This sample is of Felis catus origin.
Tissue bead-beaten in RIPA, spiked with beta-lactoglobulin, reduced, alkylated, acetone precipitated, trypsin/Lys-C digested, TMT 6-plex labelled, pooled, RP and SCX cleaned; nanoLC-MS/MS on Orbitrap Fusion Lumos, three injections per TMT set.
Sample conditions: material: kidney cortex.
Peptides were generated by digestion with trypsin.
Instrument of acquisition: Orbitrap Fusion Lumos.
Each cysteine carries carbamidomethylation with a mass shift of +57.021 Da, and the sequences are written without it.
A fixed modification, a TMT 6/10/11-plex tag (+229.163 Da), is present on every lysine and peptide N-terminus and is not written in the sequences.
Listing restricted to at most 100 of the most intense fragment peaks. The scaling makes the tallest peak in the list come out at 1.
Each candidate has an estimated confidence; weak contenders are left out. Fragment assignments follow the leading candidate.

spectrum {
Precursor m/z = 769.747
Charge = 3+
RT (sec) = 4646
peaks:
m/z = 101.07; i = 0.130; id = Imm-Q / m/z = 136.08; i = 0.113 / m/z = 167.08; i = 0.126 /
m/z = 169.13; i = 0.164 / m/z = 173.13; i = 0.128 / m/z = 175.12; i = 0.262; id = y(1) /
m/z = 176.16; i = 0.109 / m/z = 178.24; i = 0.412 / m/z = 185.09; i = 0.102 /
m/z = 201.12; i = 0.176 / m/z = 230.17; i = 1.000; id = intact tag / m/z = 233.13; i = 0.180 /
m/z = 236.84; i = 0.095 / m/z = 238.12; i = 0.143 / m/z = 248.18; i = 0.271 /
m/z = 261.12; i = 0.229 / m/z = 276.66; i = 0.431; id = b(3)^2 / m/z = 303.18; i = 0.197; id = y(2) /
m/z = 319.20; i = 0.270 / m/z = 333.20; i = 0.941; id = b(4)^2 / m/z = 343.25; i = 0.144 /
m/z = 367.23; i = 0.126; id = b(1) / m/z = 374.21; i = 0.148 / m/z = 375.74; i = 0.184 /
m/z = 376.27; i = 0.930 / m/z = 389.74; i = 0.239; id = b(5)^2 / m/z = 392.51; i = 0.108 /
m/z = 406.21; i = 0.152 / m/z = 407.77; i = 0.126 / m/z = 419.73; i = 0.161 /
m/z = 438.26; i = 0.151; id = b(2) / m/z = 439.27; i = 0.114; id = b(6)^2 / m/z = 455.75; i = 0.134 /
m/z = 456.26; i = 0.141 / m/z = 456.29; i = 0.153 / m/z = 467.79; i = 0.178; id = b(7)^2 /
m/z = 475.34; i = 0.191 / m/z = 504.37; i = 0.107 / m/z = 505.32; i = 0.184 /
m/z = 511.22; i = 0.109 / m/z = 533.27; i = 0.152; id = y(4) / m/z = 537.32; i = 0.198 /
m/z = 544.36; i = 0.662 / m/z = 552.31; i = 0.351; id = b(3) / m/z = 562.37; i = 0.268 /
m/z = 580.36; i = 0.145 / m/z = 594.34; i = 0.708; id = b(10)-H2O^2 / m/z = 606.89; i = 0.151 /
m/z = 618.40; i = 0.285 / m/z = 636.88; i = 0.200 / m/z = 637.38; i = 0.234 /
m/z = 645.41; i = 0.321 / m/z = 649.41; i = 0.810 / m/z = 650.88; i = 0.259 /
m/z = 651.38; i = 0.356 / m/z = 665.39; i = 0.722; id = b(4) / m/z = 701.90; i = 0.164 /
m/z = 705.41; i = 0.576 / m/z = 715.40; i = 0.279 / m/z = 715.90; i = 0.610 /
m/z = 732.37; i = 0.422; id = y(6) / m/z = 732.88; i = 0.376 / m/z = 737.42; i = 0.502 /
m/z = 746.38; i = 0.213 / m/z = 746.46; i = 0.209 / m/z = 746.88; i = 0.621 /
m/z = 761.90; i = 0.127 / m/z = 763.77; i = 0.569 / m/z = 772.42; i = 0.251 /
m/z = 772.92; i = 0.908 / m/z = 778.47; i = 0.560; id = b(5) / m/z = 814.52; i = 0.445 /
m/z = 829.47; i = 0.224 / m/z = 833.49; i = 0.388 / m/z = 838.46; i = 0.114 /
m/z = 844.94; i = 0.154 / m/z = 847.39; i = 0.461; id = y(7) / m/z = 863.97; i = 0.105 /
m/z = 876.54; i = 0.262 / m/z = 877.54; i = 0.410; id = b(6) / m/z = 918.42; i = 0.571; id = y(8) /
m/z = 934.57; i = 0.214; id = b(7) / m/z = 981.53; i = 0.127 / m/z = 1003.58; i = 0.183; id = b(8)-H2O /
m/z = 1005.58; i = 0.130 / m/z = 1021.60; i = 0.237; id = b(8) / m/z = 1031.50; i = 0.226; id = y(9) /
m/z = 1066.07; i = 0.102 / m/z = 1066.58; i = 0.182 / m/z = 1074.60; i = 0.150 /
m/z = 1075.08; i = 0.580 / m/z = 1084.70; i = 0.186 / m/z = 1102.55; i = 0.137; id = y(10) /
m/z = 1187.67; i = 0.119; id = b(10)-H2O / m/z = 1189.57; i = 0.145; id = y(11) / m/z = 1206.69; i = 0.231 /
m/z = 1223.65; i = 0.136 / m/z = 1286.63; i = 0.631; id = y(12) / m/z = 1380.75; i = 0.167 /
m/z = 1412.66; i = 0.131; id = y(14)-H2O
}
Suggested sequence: HANLLVGSPSALADQATEQR, probability 0.99
Modifications: only the fixed ones
Theoretical neutral mass: 2306.2182 Da
Intensity explained: 35%
Cleavages seen: 17 of 19
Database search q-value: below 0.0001
Order not shown by the fragments: Q15-A16, T17-E18